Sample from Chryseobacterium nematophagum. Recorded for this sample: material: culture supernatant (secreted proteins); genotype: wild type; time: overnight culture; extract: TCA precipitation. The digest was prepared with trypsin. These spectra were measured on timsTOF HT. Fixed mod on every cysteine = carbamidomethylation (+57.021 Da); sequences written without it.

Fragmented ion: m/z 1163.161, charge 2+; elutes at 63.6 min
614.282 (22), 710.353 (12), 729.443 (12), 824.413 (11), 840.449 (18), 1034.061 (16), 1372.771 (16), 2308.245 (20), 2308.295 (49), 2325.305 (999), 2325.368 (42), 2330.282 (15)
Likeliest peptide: NGVLDDLLLSINSGKGENILIK (confidence 0.60)
Measured neutral mass: 2324.307 Da
Assignments: 729.44 y6; 1372.77 y13; 614.28 b6; 840.45 b8; 2325.31 prec